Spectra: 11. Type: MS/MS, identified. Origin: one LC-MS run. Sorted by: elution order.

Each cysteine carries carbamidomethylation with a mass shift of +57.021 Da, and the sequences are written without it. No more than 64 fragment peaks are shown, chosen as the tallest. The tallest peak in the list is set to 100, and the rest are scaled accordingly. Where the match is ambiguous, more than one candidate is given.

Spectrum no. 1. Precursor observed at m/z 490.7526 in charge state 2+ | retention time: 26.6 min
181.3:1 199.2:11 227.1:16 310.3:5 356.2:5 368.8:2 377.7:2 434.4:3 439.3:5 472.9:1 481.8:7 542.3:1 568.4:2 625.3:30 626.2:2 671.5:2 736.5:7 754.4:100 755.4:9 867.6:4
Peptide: LLEGEEER(+6.02)
Estimated confidence: secure, 99%
Fragment matches: 181.3 (y1), 310.3 (y2), 439.3 (y3), 568.4 (y4), 625.3 (y5), 754.4 (y6), 377.7 (y6^2+), 867.6 (y7), 434.4 (y7^2+), 227.1 (b2), 356.2 (b3), 542.3 (b5), 671.5 (b6), 736.5 (y6-18), 368.8 (y6-18^2+), 199.2 (a2), 481.8 (precursor-18^2+), 626.2 (y5 isotope), 755.4 (y6 isotope)

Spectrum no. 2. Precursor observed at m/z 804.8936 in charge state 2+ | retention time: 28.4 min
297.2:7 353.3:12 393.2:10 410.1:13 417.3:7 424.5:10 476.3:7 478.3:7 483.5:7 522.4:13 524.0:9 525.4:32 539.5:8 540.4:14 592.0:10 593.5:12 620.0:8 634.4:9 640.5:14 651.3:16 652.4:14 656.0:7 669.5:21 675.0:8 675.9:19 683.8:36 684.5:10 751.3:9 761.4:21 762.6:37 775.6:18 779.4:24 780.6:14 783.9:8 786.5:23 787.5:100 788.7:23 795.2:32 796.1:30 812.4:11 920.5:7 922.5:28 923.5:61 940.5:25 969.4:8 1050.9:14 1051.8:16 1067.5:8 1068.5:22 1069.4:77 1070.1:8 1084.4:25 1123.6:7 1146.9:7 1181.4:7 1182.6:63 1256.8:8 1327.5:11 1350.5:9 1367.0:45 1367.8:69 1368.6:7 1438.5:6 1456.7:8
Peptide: LQGQLEQGDDTAAEK(+6.02)
Estimated confidence: secure, 99%
Fragment matches: 353.3 (y3), 424.5 (y4), 525.4 (y5), 640.5 (y6), 812.4 (y8), 940.5 (y9), 1069.4 (y10), 1182.6 (y11), 592.0 (y11^2+), 656.0 (y12^2+), 1367.8 (y13), 684.5 (y13^2+), 540.4 (b5), 669.5 (b6), 969.4 (b9), 1084.4 (b10), 1256.8 (b12), 1327.5 (b13), 1456.7 (b14), 922.5 (y9-18), 923.5 (y9-17), 522.4 (b5-18), 651.3 (b6-18), 779.4 (b7-18), 1067.5 (b10-17), 1438.5 (b14-18), 780.6 (b7-18 isotope), 1368.6 (y13 isotope)

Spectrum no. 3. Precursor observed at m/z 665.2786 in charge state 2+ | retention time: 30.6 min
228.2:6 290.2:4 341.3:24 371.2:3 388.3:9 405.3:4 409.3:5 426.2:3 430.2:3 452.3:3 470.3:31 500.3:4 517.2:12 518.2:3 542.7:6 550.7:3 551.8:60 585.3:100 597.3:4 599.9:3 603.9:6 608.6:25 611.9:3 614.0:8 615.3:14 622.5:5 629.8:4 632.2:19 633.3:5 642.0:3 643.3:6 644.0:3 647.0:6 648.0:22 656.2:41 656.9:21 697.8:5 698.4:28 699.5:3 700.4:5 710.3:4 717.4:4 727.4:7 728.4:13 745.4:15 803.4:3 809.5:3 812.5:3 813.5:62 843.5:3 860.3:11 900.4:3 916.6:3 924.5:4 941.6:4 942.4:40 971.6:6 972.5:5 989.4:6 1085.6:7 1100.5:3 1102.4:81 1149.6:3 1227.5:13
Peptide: LNCEDIDECR(+6.02)
Estimated confidence: secure, 99%
Fragment matches: 341.3 (y2), 470.3 (y3), 585.3 (y4), 698.4 (y5), 813.5 (y6), 942.4 (y7), 1102.4 (y8), 551.8 (y8^2+), 608.6 (y9^2+), 228.2 (b2), 388.3 (b3), 517.2 (b4), 632.2 (b5), 745.4 (b6), 860.3 (b7), 989.4 (b8), 452.3 (y3-18), 924.5 (y7-18), 371.2 (b3-17), 500.3 (b4-17), 615.3 (b5-17), 727.4 (b6-18), 728.4 (b6-17), 656.2 (precursor-18^2+), 518.2 (b4 isotope), 633.3 (b5 isotope), 699.5 (y5 isotope)

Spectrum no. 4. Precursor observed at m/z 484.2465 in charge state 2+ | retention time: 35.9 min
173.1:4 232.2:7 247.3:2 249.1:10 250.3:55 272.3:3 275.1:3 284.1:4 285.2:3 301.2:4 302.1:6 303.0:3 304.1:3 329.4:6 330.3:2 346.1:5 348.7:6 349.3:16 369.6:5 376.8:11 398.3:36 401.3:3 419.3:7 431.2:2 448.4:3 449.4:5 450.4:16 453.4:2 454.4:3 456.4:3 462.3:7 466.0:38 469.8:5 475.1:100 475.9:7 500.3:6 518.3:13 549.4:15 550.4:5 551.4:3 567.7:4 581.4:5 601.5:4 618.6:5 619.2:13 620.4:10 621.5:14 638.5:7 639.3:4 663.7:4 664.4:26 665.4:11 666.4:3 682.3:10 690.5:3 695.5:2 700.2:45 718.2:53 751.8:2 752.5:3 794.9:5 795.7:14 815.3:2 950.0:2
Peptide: GDMDVTVPK(+6.02)
Estimated confidence: secure, 99%
Fragment matches: 250.3 (y2), 349.3 (y3), 450.4 (y4), 549.4 (y5), 664.4 (y6), 795.7 (y7), 398.3 (y7^2+), 173.1 (b2), 419.3 (b4), 518.3 (b5), 619.2 (b6), 718.2 (b7), 815.3 (b8), 232.2 (y2-18), 401.3 (b4-18), 500.3 (b5-18), 601.5 (b6-18), 475.1 (precursor-18^2+), 550.4 (y5 isotope), 665.4 (y6 isotope)

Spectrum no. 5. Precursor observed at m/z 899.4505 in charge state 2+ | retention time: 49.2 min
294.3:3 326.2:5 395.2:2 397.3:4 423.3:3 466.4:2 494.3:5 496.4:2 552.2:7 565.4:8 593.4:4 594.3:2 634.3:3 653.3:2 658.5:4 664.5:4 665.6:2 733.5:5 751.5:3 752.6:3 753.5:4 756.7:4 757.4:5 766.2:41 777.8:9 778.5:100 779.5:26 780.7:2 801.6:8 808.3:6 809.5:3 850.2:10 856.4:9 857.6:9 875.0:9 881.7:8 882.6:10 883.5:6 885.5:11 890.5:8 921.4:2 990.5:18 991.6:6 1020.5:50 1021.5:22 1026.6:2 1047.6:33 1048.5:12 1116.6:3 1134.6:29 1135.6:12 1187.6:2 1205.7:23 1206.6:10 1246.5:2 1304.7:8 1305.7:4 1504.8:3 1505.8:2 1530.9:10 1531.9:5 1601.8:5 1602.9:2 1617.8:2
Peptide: VPAPEVASGPDPEEEIR(+6.02)
Estimated confidence: secure, 99%
Fragment matches: 294.3 (y2), 423.3 (y3), 552.2 (y4), 778.5 (y6), 990.5 (y8), 1047.6 (y9), 1134.6 (y10), 1205.7 (y11), 1304.7 (y12), 1530.9 (y14), 766.2 (y14^2+), 1601.8 (y15), 801.6 (y15^2+), 850.2 (y16^2+), 494.3 (b5), 593.4 (b6), 664.5 (b7), 751.5 (b8), 1020.5 (b11), 1504.8 (b15), 1617.8 (b16), 1116.6 (y10-18), 1187.6 (y11-18), 733.5 (b8-18), 565.4 (a6), 890.5 (precursor-18^2+), 594.3 (b6 isotope), 665.6 (b7 isotope), 779.5 (y6 isotope), 991.6 (y8 isotope), 1021.5 (b11 isotope), 1048.5 (y9 isotope), 1135.6 (y10 isotope), 1206.6 (y11 isotope), 1305.7 (y12 isotope), 1505.8 (b15 isotope), 1531.9 (y14 isotope), 1602.9 (y15 isotope)

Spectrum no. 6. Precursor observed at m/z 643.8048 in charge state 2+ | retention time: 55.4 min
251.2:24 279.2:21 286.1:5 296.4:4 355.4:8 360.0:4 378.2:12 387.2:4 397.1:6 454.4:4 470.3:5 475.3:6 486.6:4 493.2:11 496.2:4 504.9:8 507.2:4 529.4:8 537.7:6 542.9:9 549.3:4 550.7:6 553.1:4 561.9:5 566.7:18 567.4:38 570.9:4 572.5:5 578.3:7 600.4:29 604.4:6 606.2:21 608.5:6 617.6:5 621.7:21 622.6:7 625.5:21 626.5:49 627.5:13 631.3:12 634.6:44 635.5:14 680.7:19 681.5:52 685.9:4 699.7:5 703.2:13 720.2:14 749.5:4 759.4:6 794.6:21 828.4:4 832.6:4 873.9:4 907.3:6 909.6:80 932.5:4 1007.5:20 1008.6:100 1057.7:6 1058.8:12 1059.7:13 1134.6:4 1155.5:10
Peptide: MFVDLNPDSDK(+6.02)
Estimated confidence: secure, 99%
Fragment matches: 355.4 (y3), 470.3 (y4), 567.4 (y5), 681.5 (y6), 794.6 (y7), 909.6 (y8), 1008.6 (y9), 504.9 (y9^2+), 1155.5 (y10), 279.2 (b2), 378.2 (b3), 493.2 (b4), 606.2 (b5), 720.2 (b6), 932.5 (b8), 1134.6 (b10), 549.3 (y5-18), 475.3 (b4-18), 251.2 (a2 or y2-17), 634.6 (precursor-18^2+)

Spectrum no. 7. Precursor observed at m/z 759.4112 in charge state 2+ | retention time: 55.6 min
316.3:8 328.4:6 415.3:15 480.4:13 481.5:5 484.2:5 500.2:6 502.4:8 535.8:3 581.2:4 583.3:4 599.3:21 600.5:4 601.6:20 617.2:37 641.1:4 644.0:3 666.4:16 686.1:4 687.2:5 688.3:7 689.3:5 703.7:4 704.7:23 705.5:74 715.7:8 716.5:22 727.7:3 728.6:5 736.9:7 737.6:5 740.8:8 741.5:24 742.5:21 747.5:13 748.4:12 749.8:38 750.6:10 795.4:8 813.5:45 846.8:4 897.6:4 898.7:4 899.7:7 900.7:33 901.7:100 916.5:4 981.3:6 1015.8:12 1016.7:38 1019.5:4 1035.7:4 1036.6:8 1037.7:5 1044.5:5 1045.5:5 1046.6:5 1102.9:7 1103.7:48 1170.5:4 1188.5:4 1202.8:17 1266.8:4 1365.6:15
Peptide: SVEVSDPVPAGDLVK(+6.02)
Estimated confidence: secure, 99%
Fragment matches: 480.4 (y4), 705.5 (y7), 901.7 (y9), 1016.7 (y10), 1103.7 (y11), 1202.8 (y12), 666.4 (y13^2+), 316.3 (b3), 415.3 (b4), 502.4 (b5), 617.2 (b6), 813.5 (b8), 1266.8 (b13), 599.3 (b6-18), 795.4 (b8-18), 481.5 (y4 isotope)

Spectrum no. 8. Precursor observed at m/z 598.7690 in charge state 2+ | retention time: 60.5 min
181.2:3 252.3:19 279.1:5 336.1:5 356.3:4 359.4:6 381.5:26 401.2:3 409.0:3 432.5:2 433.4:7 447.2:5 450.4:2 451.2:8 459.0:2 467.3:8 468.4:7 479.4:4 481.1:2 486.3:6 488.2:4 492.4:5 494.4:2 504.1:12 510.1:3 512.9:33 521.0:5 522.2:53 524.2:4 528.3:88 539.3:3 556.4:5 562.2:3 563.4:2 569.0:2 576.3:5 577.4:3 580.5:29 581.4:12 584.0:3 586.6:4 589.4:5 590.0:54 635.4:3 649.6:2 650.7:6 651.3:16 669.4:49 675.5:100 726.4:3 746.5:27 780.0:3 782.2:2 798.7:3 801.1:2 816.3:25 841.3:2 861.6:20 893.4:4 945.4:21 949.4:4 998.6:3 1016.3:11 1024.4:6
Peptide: GDYDAFFEAR(+6.02)
Estimated confidence: secure, 99%
Fragment matches: 181.2 (y1), 252.3 (y2), 381.5 (y3), 528.3 (y4), 675.5 (y5), 746.5 (y6), 861.6 (y7), 1024.4 (y8), 512.9 (y8^2+), 336.1 (b3), 451.2 (b4), 522.2 (b5), 669.4 (b6), 816.3 (b7), 945.4 (b8), 1016.3 (b9), 651.3 (b6-18), 504.1 (b5-18 or y8-18^2+), 590.0 (precursor-18^2+)

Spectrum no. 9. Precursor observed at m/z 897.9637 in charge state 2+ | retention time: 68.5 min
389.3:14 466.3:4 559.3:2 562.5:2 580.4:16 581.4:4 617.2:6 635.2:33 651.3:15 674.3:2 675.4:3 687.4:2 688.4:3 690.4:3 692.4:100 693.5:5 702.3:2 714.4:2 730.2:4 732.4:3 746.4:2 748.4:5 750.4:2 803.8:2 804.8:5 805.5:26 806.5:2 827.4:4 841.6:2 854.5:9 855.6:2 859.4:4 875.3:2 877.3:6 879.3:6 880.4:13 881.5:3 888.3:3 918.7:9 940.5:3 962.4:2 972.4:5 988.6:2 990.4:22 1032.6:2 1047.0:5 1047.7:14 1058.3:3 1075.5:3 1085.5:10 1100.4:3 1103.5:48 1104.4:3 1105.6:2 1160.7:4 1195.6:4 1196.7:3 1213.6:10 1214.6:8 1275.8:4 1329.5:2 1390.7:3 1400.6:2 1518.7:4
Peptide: IYGADDIELLPEAQNK(+6.02)
Estimated confidence: secure, 99%
Fragment matches: 466.3 (y4), 692.4 (y6), 805.5 (y7), 918.7 (y8), 1047.7 (y9), 1160.7 (y10), 1275.8 (y11), 1390.7 (y12), 1518.7 (y14), 635.2 (b6), 748.4 (b7), 877.3 (b8), 990.4 (b9), 1103.5 (b10), 1329.5 (b12), 1400.6 (b13), 674.3 (y6-18), 675.4 (y6-17), 617.2 (b6-18), 859.4 (b8-18), 972.4 (b9-18), 1085.5 (b10-18), 693.5 (y6 isotope), 806.5 (y7 isotope), 1104.4 (b10 isotope)

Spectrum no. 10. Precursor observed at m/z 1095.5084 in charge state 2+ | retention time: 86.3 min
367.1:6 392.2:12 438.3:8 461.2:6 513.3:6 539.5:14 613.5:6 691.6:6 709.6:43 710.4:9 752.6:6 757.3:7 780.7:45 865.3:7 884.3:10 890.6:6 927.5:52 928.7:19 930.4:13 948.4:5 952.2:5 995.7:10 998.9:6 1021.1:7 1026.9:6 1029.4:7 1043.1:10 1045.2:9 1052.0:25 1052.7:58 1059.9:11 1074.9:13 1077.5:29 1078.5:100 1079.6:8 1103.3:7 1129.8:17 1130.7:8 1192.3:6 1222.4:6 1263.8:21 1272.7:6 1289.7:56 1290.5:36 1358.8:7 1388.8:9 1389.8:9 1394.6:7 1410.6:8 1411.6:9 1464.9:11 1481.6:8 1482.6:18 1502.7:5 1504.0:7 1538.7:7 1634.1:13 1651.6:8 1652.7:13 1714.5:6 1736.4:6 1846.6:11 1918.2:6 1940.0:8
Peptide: ICALDDNVCMAFAGLTADAR(+6.02)
Estimated confidence: secure, 99%
Fragment matches: 438.3 (y4), 539.5 (y5), 709.6 (y7), 780.7 (y8), 927.5 (y9), 998.9 (y10), 1129.8 (y11), 1289.7 (y12), 1388.8 (y13), 1263.8 (b11), 1410.6 (b12), 1481.6 (b13), 1538.7 (b14), 691.6 (y7-18), 1272.7 (y12-17), 1464.9 (b13-17), 710.4 (y7 isotope), 928.7 (y9 isotope), 1130.7 (y11 isotope), 1290.5 (y12 isotope), 1389.8 (y13 isotope)

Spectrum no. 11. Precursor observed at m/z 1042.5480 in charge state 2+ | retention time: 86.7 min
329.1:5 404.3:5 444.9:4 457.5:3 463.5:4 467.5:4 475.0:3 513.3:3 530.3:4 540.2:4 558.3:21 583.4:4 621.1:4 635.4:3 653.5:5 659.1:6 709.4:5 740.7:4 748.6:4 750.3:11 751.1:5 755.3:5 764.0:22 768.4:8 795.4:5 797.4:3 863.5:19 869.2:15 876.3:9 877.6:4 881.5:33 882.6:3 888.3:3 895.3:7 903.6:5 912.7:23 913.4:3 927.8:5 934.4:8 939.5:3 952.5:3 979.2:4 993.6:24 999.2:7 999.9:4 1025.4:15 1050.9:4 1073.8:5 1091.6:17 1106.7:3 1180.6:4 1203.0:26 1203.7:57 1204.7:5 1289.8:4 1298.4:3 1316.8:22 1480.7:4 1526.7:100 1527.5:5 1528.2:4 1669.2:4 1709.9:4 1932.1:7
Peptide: MESPIPILPLPTPDAETEK(+6.02)
Estimated confidence: secure, 99%
Fragment matches: 583.4 (y5), 795.4 (y7), 993.6 (y9), 1106.7 (y10), 1203.7 (y11), 1316.8 (y12), 659.1 (y12^2+), 1526.7 (y14), 764.0 (y14^2+), 869.2 (y16^2+), 912.7 (y17^2+), 558.3 (b5), 768.4 (b7), 881.5 (b8), 1091.6 (b10), 1289.8 (b12), 1932.1 (b18), 540.2 (b5-18), 750.3 (b7-18), 863.5 (b8-18), 1073.8 (b10-18), 530.3 (a5), 882.6 (b8 isotope), 1204.7 (y11 isotope), 1527.5 (y14 isotope)

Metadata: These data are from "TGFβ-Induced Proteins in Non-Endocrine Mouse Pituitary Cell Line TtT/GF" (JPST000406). Organism: Mus musculus. Recorded for this sample: strain: TtT/GF; material: cultured cells; silac mix: vehicle (light) and SB431542 TGFβ receptor I inhibitor (heavy); fraction: fraction 2. Digestion enzyme: trypsin. Run on LTQ Orbitrap. Fragment m/z values are accurate only to about 0.5.